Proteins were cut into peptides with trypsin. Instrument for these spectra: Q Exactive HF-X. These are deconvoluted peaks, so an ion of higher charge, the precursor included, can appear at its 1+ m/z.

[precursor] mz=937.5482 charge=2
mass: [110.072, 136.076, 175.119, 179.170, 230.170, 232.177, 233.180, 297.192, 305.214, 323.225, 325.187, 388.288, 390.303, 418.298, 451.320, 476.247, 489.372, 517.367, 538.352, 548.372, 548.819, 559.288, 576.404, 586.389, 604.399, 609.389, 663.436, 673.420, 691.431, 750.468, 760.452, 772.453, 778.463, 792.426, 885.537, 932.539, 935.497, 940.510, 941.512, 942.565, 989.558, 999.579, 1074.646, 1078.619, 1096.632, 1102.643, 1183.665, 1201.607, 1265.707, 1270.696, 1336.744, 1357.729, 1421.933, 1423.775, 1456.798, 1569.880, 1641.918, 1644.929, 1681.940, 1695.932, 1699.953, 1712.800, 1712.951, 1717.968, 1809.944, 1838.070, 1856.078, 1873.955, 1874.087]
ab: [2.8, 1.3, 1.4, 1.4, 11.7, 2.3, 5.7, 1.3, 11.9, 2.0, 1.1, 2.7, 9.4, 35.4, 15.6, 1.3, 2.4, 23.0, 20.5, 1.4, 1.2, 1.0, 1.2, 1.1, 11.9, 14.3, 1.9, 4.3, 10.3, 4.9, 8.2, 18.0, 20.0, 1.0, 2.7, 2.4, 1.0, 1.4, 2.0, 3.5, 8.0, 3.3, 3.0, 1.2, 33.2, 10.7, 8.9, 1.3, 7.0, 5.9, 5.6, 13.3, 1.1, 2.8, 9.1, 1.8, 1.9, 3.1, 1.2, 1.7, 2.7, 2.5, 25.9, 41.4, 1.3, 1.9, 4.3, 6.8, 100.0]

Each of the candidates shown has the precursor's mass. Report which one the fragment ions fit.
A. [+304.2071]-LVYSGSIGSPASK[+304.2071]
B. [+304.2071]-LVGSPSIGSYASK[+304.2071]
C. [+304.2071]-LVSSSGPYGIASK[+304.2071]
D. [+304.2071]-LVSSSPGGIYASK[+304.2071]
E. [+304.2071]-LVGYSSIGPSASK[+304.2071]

D fits best. b and y ions that find a matching peak: 10 for A, 12 for B, 19 for C, 24 for D and 10 for E.

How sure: 99%
Peaks accounted for: {"precursor": 1874.087, "b1": 418.298, "y8": 1096.632, "b2": 517.367, "y2": 538.352, "b5": 778.463, "y4": 772.453, "y1": 451.320, "y3": 609.389, "y11": 1357.729, "cleaved tag": 305.214, "b3": 604.399, "b9": 1102.643, "b4": 691.431, "a1": 390.303, "y12": 1456.798, "y9": 1183.665, "b5-H2O": 760.452, "b8": 989.558, "b10": 1265.707, "y10": 1270.696, "b11": 1336.744, "a5": 750.468, "b4-H2O": 673.420, "y6": 942.565, "y7": 999.579, "a9": 1074.646, "b12": 1423.775, "y5": 885.537, "a2": 489.372, "b7": 932.539, "a4": 663.436, "imm. Y": 136.076, "y8^2": 548.819, "a3": 576.404, "y8-H2O": 1078.619, "b3-H2O": 586.389, "int PGGI": 325.187, "int PGGIYA": 559.288}